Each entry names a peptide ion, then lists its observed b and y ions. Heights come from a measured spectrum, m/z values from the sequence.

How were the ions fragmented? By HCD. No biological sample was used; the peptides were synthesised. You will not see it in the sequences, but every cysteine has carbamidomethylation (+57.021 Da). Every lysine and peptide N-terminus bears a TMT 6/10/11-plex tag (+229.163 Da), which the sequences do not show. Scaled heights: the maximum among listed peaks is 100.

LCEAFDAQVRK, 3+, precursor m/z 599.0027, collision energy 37
266.692;1 y2++
316.226;2 y3++
343.254;10 b1
376.276;14 y1
380.256;2 y4++
415.774;100 y5++
473.288;6 y6++
503.285;6 b2
546.822;2 y7++
582.340;9 y8++
632.328;15 b3
646.862;4 y9++
703.365;20 b4
710.366;3 b10++
726.877;22 y10++
759.504;1 y4
830.541;4 y5
850.433;6 b5
945.568;3 y6
965.460;45 b6
1036.497;5 b7
1092.636;2 y7
1163.673;2 y8
1164.556;3 b8
1292.716;2 y9
1452.747;1 y10

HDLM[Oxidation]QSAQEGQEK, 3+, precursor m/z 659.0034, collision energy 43
184.118;2 b1++
241.632;17 b2++
298.174;45 b3++
367.229;22 b1
371.691;56 b4++
376.276;67 y1
435.721;19 b5++
474.253;3 y6++
479.237;12 b6++
482.256;100 b2
505.318;51 y2
514.755;2 b7++
595.340;66 b3
633.377;13 y3
690.398;54 y4
742.376;33 b4
819.441;25 y5
870.434;7 b5
947.500;7 y6
957.466;4 b6
1018.537;3 y7
1028.503;4 b7

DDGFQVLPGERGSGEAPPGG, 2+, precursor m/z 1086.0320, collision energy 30
230.114;16 y3
327.166;100 y4
345.197;24 b1
398.203;6 y5
460.224;70 b2
517.246;7 b3
664.314;14 b4
722.375;7 b11++
728.321;2 y9
792.373;27 b5
794.402;4 b13++
822.913;4 b14++
884.422;9 y10
887.434;59 b15++
891.441;46 b6
913.937;2 y19++
922.952;62 b16++
971.479;35 b17++
1004.525;65 b7
1020.005;5 b18++
1048.516;11 b19++
1070.486;4 y12
1167.539;76 y13
1280.623;23 y14
1287.642;4 b10
1379.691;12 y15
1443.743;2 b11
1507.750;6 y16
1711.840;23 y18
1773.860;7 b15
1826.867;5 y19
1844.898;15 b16

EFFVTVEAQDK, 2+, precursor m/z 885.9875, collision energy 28
359.213;46 b1
376.276;100 y1
491.303;24 y2
506.281;36 b2
619.361;20 y3
653.350;46 b3
690.398;35 y4
752.418;51 b4
819.441;44 y5
853.466;31 b5
918.509;18 y6
952.534;24 b6
1019.557;51 y7
1081.577;24 b7
1118.625;20 y8
1152.614;8 b8
1265.694;19 y9
1395.699;30 b10
1412.762;17 y10

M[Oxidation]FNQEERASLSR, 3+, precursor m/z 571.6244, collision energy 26
175.119;17 y1
262.151;2 y2
345.206;20 y6++
375.235;3 y3
377.206;4 b1
409.728;100 y7++
462.267;4 y4
474.249;2 y8++
524.274;3 b2
533.304;12 y5
538.278;3 y9++
590.785;6 b7++
595.300;3 y10++
626.303;2 b8++
638.317;5 b3
668.834;9 y11++
669.819;5 b9++
726.361;10 b10++
766.376;5 b4
769.877;31 b11++
895.418;29 b5
1024.461;5 b6

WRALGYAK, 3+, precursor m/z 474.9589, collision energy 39
224.160;2 y2++
286.679;30 b2++
305.692;3 y3++
322.198;6 b3++
376.276;60 y1
378.740;4 b4++
407.250;10 b5++
416.250;13 b1
426.263;2 y6++
447.313;100 y2
488.782;13 b6++
504.314;5 y7++
524.300;8 b7++
572.351;4 b2
610.376;25 y3
643.388;1 b3
667.398;54 y4
780.482;11 y5
813.493;3 b5
851.519;10 y6
976.557;5 b6
1047.594;3 b7

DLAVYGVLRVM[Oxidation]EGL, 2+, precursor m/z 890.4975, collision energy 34
132.102;5 y1
189.123;3 y2
345.197;100 b1
458.281;51 b2
529.318;80 b3
608.866;21 b9++
628.387;63 b4
658.400;4 b10++
731.918;6 b11++
791.450;20 b5
796.439;5 b12++
824.950;9 b13++
833.455;23 y7
848.472;33 b6
947.540;30 b7
989.545;4 y9
1060.624;13 b8

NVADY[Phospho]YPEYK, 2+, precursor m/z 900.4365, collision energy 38
344.213;100 b1
376.276;61 y1
443.282;58 b2
514.319;38 b3
539.339;61 y2
629.346;96 b4
668.382;6 y3
765.434;96 y4
872.375;28 b5
928.498;19 y5
1035.439;26 b6
1132.491;4 b7
1171.527;15 y6
1261.534;5 b8
1286.554;10 y7
1357.591;13 y8
1456.660;3 y9

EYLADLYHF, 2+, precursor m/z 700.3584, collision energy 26
303.145;44 y2
359.213;2 b1
466.208;8 y3
522.276;2 b2
579.293;9 y4
617.819;50 b8++
635.360;5 b3
694.320;2 y5
706.397;5 b4
765.357;2 y6
821.424;45 b5
934.508;54 b6
1041.504;2 y8
1097.572;100 b7

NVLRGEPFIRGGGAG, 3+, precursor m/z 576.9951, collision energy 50
147.076;19 y2
204.098;4 y3
318.141;3 y5
344.213;100 b1
356.737;13 b4++
385.248;5 b5++
443.282;93 b2
449.769;37 b6++
474.242;13 y6
498.295;25 b7++
556.366;23 b3
571.830;24 b8++
587.326;12 y7
628.372;10 b9++
734.394;23 y8
831.447;44 y9
898.531;3 b6
960.490;7 y10
1017.511;11 y11

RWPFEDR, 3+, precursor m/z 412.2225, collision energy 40
175.119;100 y1
193.639;27 b1++
286.679;4 b2++
290.146;37 y2
332.158;2 y5++
335.205;4 b3++
386.271;10 b1
408.740;4 b4++
419.188;21 y3
473.261;6 b5++
530.774;3 b6++
566.257;30 y4
663.310;32 y5
849.389;8 y6

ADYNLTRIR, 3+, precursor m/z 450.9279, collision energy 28
175.119;18 y1
273.180;2 y4++
288.203;5 y2
301.207;1 b1
329.722;3 y5++
386.743;2 y6++
416.234;55 b2
444.304;1 y3
468.275;100 y7++
525.788;3 y8++
532.290;17 b7++
545.352;4 y4
579.298;13 b3
588.832;9 b8++
658.436;1 y5
693.341;15 b4
806.425;1 b5

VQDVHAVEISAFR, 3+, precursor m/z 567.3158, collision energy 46
175.119;19 y1
322.187;3 y2
329.239;17 b1
393.224;3 y3
404.729;13 b5++
440.248;4 b6++
457.297;12 b2
480.257;5 y4
554.303;1 b8++
572.324;100 b3
593.341;8 y5
671.393;24 b4
722.383;5 y6
821.452;6 y7
892.489;8 y8

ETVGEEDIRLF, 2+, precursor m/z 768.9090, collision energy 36
166.086;1 y1
279.170;4 y2
359.213;16 b1
435.271;4 y3
460.260;15 b2
548.355;100 y4
559.329;13 b3
616.350;8 b4
629.827;17 b9++
663.382;4 y5
686.370;2 b10++
745.393;13 b5
792.425;4 y6
874.436;7 b6
978.489;6 y8
989.462;49 b7
1077.557;3 y9
1102.547;3 b8
1178.605;8 y10